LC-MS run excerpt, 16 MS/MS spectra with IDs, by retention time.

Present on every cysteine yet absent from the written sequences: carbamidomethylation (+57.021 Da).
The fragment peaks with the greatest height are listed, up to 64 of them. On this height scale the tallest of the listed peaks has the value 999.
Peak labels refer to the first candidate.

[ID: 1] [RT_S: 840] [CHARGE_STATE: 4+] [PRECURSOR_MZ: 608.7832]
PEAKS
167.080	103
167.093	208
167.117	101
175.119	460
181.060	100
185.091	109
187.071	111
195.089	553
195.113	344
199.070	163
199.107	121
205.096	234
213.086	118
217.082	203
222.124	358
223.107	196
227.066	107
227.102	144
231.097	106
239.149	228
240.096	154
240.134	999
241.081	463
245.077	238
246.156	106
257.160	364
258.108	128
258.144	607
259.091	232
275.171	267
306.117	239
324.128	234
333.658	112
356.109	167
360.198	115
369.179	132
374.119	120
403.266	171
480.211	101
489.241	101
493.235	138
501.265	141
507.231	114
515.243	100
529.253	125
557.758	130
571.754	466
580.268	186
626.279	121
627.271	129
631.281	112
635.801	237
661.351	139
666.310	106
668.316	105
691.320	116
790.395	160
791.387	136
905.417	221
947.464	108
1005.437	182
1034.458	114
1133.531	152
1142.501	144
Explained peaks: y2 +QK 275.171; y3 +K 403.266; y5 +EE 661.351; y6 +E 790.395; y7 +D 905.417; y8 +E 1034.458; b2 +HG 195.089; b3 +E 324.128; b5 +WR 666.310; b5++ 333.658; b8++ +PSY 507.231; b9 +E 1142.501; b9++ 571.754; b10++ +K 635.801; y2-H2O 257.160; y2-NH3 258.144; b3-H2O 306.117; b11-NH3++ 691.320; a2 167.093; int EDE-H2O 356.109; int EDE 374.119; int EKQE 515.243; int GEWR 529.253
Sequence: HGEWRPSYEKQEDEEEKQK, very strong, 99%

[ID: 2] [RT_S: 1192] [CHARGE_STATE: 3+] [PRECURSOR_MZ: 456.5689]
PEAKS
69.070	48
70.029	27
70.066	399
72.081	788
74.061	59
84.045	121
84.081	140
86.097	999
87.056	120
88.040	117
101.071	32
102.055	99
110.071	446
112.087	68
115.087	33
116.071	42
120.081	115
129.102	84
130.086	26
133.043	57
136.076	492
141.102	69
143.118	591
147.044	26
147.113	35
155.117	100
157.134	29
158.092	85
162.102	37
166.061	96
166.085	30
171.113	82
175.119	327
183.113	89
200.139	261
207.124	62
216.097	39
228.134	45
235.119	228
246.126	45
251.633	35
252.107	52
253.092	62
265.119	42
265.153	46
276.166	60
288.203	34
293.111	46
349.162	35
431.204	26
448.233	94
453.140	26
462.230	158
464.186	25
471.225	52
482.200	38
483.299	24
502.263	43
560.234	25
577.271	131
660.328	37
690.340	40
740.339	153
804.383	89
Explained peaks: y1 +R 175.119; y2 +T 276.166; y4 +PE 502.263; y4++ 251.633; y6 +SA 660.328; b2 +DH 253.092; b4 +TQ 482.200; y1-NH3 158.092; b4-H2O 464.186; b5-H2O 577.271; a1 88.040; Imm-P 70.066; Imm-T 74.061; Imm-E-H2O 84.045; Imm-L/I 86.097; Imm-Q 101.071; Imm-E 102.055; Imm-H 110.071; Imm-R-NH3 112.087
Sequence: DHTQILSAPETR, very strong, 98%

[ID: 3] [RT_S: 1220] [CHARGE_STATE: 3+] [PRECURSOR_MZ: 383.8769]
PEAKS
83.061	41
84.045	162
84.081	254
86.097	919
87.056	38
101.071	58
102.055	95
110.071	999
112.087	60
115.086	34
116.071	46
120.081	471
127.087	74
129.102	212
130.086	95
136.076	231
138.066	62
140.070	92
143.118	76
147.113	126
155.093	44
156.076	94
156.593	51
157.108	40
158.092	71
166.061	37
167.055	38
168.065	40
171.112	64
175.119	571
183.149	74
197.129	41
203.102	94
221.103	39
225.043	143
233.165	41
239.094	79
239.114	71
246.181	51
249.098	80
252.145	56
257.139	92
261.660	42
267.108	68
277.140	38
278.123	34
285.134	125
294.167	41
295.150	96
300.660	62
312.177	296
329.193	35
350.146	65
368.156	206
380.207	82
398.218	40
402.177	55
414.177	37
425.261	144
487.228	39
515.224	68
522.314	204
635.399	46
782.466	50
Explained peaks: y1 +R 175.119; y2 +H 312.177; y2++ 156.593; y3 +I 425.261; y4 +P 522.314; y4++ 261.660; y5 +L 635.399; y6 +F 782.466; b3 +TEH 368.156; b4 +F 515.224; y1-H2O 157.108; y1-NH3 158.092; y2-H2O 294.167; y2-NH3 295.150; b3-H2O 350.146; a2 203.102; a4 487.228; int EH-CO 239.114; int EH-H2O 249.098; int HF-CO 257.139; int EH 267.108; int HF 285.134; int HFL 398.218; int EHF 414.177; Imm-E-H2O 84.045; Imm-L/I 86.097; Imm-E 102.055; Imm-H 110.071; Imm-R-NH3 112.087; Imm-F 120.081
Sequence: TEHFLPIHR, very strong, 99%

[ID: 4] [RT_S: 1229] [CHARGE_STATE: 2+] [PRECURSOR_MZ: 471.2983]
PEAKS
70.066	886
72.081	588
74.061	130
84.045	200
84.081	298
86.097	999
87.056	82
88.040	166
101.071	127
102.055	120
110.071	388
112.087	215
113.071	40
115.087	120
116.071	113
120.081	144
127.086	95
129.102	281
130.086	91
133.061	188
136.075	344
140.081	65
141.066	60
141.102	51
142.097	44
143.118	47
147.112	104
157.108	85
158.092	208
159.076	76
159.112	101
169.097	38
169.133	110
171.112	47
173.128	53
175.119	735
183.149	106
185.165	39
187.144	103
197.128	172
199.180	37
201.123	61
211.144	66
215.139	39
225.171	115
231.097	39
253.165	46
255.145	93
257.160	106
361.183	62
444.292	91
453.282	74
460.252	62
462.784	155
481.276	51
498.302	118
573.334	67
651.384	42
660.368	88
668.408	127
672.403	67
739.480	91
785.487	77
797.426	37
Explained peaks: y1 +R 175.119; y4 +IGV 444.292; y5 +E 573.334; y6 +V 672.403; y7 +L 785.487; b4 498.302; b6 +IG 668.408; y1-H2O 157.108; y1-NH3 158.092; y2-NH3 257.160; b2-NH3 253.165; b4-NH3 481.276; b6-NH3 651.384; parent-NH3++ 462.784; Imm-V 72.081; Imm-E-H2O 84.045; Imm-L/I 86.097; Imm-E 102.055; Imm-R-NH3 112.087
Sequence: RLVEIGVR, very strong, 99%

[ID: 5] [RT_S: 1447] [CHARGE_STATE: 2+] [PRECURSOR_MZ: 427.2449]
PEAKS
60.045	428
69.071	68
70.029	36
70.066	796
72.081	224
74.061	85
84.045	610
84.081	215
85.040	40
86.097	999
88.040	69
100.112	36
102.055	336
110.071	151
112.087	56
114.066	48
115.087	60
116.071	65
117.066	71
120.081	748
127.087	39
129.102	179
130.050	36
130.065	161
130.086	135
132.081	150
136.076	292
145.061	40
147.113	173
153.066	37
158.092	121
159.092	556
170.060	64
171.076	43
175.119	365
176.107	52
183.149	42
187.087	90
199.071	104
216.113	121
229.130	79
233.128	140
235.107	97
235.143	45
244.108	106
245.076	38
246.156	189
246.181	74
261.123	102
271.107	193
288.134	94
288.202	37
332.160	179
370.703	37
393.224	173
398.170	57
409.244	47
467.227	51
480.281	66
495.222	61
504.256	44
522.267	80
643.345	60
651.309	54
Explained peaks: y1 +K 147.113; y2 +V 246.181; y3 +Y 409.244; y4 +A 480.281; y5 +Y 643.345; y6++ +P 370.703; y1-H2O 129.102; y1-NH3 130.086; a2 183.149; int PYA 332.160; int YAY 398.170; int PYAY 495.222; Imm-P 70.066; Imm-V 72.081; Imm-K-NH3 84.081; Imm-L/I 86.097; Imm-Y 136.076
Sequence: IPYAYVK, very strong, 99%

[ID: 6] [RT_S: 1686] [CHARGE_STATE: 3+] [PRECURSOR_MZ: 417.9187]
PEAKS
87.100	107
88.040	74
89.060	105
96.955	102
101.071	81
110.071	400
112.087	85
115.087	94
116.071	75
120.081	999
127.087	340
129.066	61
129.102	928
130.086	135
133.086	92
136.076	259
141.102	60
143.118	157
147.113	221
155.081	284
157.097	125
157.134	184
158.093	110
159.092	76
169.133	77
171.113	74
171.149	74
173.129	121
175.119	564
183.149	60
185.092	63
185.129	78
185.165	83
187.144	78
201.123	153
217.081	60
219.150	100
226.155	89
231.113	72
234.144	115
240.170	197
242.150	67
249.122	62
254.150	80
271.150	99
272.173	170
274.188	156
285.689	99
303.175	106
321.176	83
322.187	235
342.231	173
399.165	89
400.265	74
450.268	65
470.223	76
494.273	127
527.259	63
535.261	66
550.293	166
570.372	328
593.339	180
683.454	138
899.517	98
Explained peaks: y1 +R 175.119; y2 +P 272.173; y3 +K 400.265; y5 +GL 570.372; y5++ 285.689; y6 +I 683.454; y6++ 342.231; y8++ +TD 450.268; b3 +VPG 254.150; y1-NH3 158.093; a2 169.133; a3 226.155; int PGVTD 470.223; Imm-D 88.040; Imm-R-NH3 112.087
Sequence: VPGVTDIGLKPR, very strong, 99%

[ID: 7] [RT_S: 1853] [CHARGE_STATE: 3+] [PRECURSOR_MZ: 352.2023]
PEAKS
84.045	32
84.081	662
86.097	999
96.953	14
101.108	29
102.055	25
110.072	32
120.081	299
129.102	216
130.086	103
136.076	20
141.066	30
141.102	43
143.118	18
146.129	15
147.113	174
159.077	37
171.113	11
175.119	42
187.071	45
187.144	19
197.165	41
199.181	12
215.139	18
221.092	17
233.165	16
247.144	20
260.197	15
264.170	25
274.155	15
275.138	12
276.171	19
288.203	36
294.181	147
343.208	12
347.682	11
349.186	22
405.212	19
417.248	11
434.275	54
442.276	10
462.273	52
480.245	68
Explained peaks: y1 +K 147.113; y2 +F 294.181; y4 +GE 480.245; b3 +KYG 349.186; b4 +L 462.273; y1-H2O 129.102; y1-NH3 130.086; y2-H2O 276.171; y3-H2O 405.212; b2-H2O 274.155; b2-NH3 275.138; a1 101.108; a2 264.170; a4 434.275; int GL-CO 143.118; int GE-CO 159.077; int GL 171.113; int GE 187.071; int YG 221.092; Imm-E-H2O 84.045; Imm-K-NH3 84.081; Imm-L/I 86.097; Imm-E 102.055; Imm-F 120.081; Imm-Y 136.076
Sequence: KYGLIGEFK, very strong, 99%

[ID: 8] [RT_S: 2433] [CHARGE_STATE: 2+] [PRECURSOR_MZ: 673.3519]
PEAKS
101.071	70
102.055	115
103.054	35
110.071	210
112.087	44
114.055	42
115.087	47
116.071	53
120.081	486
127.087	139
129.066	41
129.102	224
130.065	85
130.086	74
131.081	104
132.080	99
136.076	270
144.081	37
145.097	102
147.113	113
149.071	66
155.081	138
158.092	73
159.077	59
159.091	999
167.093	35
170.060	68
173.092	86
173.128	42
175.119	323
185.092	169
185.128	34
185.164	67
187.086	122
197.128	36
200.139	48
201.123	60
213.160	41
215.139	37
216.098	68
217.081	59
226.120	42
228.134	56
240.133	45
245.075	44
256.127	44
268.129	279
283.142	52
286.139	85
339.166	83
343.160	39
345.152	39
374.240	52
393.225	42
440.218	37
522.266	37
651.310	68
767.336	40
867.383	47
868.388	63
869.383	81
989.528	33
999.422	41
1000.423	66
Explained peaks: y1 +K 147.113; y3 +NL 374.240; y9 989.528; b1 +[+42.0106]-A 114.055; b2 +A 185.092; b3 +T 286.139; y1-H2O 129.102; y1-NH3 130.086; y10-NH3++ 522.266; b3-H2O 268.129; b4-H2O 339.166; b5-H2O 440.218
Sequence: [+42.0106]-AATATATNLDNLK, very strong, 99%
Probably co-isolated: SAWMTDEEFAR, 2+, precursor 671.79. Ions: b2 159.077; y1 175.119; b3 345.152; y3 393.225; y5 651.310; y7 867.383

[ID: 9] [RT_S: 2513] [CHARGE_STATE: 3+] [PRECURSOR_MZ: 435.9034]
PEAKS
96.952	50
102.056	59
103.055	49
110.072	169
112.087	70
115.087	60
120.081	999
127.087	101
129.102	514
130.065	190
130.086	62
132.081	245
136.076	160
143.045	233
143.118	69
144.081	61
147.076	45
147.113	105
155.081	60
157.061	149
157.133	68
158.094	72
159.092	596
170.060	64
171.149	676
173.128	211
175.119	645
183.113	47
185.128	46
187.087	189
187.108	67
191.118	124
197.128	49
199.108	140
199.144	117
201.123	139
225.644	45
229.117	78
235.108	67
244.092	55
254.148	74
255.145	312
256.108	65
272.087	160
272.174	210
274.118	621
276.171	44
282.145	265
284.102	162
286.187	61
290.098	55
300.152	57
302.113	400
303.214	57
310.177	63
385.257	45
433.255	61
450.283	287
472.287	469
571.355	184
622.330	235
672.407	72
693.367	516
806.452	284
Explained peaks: y1 +R 175.119; y2 +K 303.214; y3 +F 450.283; y3++ 225.644; y5 +GD 622.330; y6 +A 693.367; y7 +L 806.452; b2 +VV 199.144; y1-NH3 158.094; y2-NH3 286.187; y3-NH3 433.255; a2 171.149; int AGD 244.092; Imm-R-NH3 112.087; Imm-F 120.081; Imm-W 159.092
Sequence: VVDWLAGDFKR, very strong, 99%

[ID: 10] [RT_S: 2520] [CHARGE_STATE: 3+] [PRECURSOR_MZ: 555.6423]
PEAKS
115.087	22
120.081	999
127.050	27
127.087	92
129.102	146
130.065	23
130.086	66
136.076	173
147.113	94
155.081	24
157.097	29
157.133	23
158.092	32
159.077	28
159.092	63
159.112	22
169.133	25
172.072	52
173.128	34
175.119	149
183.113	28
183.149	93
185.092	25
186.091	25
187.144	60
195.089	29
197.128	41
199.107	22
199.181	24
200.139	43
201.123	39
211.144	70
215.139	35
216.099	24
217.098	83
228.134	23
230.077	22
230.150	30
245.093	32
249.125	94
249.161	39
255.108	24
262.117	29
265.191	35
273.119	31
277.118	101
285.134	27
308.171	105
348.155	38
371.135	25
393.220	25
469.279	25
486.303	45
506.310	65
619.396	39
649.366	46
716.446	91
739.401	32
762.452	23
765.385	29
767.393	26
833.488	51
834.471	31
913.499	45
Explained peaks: y1 +R 175.119; y3 +AF 393.220; y4 +I 506.310; y5 +L 619.396; y6 +P 716.446; b3 +LGH 308.171; b7 765.385; y1-NH3 158.092; y13-NH3++ 739.401; Imm-F 120.081
Sequence: LGHISQEPSPLIAFR, very strong, 99%
Probably co-isolated: FEAIYPTLR, 2+, precursor 555.30. Ions: b2 277.118; b3 348.155; y4 486.303; y5 649.366; y6 762.452; y7 833.488

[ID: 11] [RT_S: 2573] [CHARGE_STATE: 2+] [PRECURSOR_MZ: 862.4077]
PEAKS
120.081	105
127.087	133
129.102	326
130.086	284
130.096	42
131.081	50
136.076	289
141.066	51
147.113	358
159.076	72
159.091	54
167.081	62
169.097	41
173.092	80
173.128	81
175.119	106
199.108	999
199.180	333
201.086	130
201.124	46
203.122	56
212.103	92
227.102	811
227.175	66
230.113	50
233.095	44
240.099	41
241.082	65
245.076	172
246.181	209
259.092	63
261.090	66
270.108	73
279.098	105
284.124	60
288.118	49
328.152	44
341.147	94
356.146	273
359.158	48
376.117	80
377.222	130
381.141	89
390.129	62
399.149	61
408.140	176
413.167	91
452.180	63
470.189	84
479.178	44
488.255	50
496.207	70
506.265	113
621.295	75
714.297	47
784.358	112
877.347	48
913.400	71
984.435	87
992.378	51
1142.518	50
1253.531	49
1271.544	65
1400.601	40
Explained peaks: y1 +K 147.113; y2 +V 246.181; y3 +M 377.222; y4 +E 506.265; y5 +D 621.295; y6 +Y 784.358; y7 +E 913.400; y8 +A 984.435; y10 +GT 1142.518; y11 +E 1271.544; y12 +E 1400.601; b2 +LL 227.175; y1-H2O 129.102; y1-NH3 130.086; y4-H2O 488.255; y11-H2O 1253.531; a2 199.180; int GTA-H2O 212.103; int GTA 230.113; int EGT-H2O 270.108; int EGT 288.118; int PEE 356.146; int EGTA 359.158; int DEM 376.117; int EYD-H2O 390.129; int EYD 408.140; int PEEG 413.167; int AEYD 479.178; Imm-Y 136.076
Sequence: LLPEEGTAEYDEMVK, very strong, 99%

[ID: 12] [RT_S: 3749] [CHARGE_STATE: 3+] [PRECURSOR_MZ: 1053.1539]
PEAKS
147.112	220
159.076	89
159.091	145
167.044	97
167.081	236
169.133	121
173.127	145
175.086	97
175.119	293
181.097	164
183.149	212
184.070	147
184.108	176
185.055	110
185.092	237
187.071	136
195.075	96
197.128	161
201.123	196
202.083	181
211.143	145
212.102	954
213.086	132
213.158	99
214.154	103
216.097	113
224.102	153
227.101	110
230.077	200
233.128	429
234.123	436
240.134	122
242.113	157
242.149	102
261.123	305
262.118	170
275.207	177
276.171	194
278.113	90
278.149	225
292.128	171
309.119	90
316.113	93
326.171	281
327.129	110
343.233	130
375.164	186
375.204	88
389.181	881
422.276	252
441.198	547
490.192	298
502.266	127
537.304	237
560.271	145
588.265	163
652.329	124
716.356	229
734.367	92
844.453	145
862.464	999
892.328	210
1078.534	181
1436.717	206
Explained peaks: y1 +K 147.112; y2 +K 275.207; y3 +F 422.276; y4 +D 537.304; y5 +D 652.329; y7 +PL 862.464; y9 +TD 1078.534; y13 1436.717; b2 +ND 230.077; b3 +P 327.129; y7-H2O 844.453; b3-H2O 309.119; a2 202.083; int GEE 316.113; int DPL 326.171; int PNY 375.164; int PYQ 389.181; int DPLD 441.198; int DPNY 490.192; int PYQL 502.266; int PLDDF 588.265; int PLDDFK 716.356
Sequence: NDPNYDSGEEPYQLVGTTVTDPLDDFKK, strong, 90%

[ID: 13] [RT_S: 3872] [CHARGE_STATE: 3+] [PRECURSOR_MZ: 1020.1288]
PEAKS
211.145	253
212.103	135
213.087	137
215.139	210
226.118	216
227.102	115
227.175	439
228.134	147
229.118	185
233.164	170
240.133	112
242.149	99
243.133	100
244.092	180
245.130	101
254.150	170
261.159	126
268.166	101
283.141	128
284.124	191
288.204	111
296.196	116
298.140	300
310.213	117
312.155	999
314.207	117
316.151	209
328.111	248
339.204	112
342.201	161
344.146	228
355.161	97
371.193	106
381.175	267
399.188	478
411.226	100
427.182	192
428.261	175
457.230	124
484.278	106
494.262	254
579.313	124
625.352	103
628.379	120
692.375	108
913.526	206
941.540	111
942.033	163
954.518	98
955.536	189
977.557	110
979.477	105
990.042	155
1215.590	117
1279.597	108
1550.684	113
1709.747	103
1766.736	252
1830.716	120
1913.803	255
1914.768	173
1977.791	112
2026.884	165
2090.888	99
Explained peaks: y3++ +M[+15.9949]EK 212.103; y5 +RL 692.375; y10 1279.597; y15 1830.716; y16 +F 1977.791; y17 +I 2090.888; b2 +LL 227.175; b3 +D 342.201; b4 +D 457.230; y5-CH4SO 628.379; y10-CH4SO 1215.590; y15-CH4SO 1766.736; y16-CH4SO 1913.803; y17-CH4SO 2026.884; a3 314.207
Sequence: LLDDPVDSIIFGCSSCAEEEERLM[+15.9949]EK, strong, 90%

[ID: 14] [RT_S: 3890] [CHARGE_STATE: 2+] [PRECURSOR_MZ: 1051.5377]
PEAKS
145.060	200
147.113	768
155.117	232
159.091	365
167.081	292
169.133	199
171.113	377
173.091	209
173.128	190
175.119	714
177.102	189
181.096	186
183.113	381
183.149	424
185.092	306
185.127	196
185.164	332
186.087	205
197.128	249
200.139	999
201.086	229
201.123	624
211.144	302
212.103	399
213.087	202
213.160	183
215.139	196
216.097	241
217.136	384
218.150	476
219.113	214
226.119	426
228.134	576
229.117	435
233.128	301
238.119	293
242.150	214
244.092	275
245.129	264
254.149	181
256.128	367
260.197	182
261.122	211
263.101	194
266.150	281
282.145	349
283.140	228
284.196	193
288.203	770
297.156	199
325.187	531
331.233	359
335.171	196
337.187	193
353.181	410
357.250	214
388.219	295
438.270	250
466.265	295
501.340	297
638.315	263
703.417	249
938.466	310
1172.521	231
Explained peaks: y1 +K 147.113; y2 +A 218.150; y3 +L 331.233; y5 +GL 501.340; y7 +AM 703.417; b2 +NL 228.134; b3 +P 325.187; y2-NH3 201.123; a2 200.139; int PSA-H2O 238.119; int ALG 242.150; int GDA 244.092; int PSA 256.128; int PPS 282.145; int GLL 284.196; int PPSA 353.181; int PPSAL 466.265
Sequence: NLPPSALGDASNFDAMGLLAK, strong, 90%

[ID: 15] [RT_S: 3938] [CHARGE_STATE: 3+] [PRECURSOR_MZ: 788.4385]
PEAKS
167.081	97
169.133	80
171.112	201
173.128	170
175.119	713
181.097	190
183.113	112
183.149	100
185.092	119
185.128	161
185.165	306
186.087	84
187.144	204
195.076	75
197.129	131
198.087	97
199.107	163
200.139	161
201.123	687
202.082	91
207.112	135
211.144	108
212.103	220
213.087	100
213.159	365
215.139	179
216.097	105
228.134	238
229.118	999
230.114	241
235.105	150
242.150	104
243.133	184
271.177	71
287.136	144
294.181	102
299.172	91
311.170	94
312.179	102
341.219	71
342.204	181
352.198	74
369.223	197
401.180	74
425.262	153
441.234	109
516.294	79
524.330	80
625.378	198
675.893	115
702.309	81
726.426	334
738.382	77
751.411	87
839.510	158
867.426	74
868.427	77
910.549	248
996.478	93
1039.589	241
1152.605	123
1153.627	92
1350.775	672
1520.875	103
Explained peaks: y1 +R 175.119; y2 +H 312.179; y3 +L 425.262; y4 +V 524.330; y5 +T 625.378; y6 +T 726.426; y7 +L 839.510; y8 +A 910.549; y9 +E 1039.589; y12 +PTL 1350.775; y12++ 675.893; y14 +GL 1520.875; b2 +VE 229.118; b3 +L 342.204; a2 201.123; int GL 171.112; int PT-H2O 181.097; int LP-CO 183.149; int LA 185.128; int VL-CO 185.165; int QG 186.087; int TL-CO 187.144; int TL-H2O 197.129; int NT-H2O 198.087; int PT 199.107; int SN 202.082; int LP 211.144; int TQ-H2O 212.103; int VL 213.159; int TL 215.139; int NT 216.097; int TQ 230.114; int EL 243.133; int TQG 287.136; int QGL 299.172; int NTQG 401.180; int PTLE 441.234
Sequence: VELASNTQGLPTLEALTTVLHR, very strong, 99%

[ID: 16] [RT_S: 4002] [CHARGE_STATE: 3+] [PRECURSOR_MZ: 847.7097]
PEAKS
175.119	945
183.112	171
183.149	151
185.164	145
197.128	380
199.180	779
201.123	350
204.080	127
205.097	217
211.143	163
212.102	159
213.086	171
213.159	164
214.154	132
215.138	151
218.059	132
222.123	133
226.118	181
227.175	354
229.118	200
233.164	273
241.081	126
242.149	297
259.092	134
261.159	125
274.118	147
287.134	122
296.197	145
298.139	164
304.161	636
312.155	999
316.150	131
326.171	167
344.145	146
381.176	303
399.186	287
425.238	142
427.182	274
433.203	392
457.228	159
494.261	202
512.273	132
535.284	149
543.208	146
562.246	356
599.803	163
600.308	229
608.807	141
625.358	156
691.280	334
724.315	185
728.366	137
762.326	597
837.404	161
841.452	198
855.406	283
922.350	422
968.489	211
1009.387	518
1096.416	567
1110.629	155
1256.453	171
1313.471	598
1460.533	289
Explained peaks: y1 +R 175.119; y2 +E 304.161; y3 +E 433.203; y4 +E 562.246; y5 +E 691.280; y6 +A 762.326; y7 +C 922.350; y8 +S 1009.387; y9 +S 1096.416; y10 +C 1256.453; y11 +G 1313.471; y12 +F 1460.533; b2 +LL 227.175; b4 +DD 457.228; b8 855.406; b9 +I 968.489; y2-NH3 287.134; b8-H2O 837.404; a2 199.180; int SI-H2O 183.112; int PV 197.128; int SI 201.123; int FG 205.097; int DP 213.086; int GC 218.059; int LD 229.118; int IF-CO 233.164; int EE-H2O 241.081; int EE 259.092; int IF 261.159; int DSI-H2O 298.139; int DPV 312.155; int DSI 316.150; int LDD 344.145; int PVDS 399.186; int DDPV 427.182; int PVDSI 512.273; int PVDSII 625.358
Sequence: LLDDPVDSIIFGCSSCAEEEER, very strong, 99%

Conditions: Digestion enzyme: trypsin. Fragmentation used: HCD.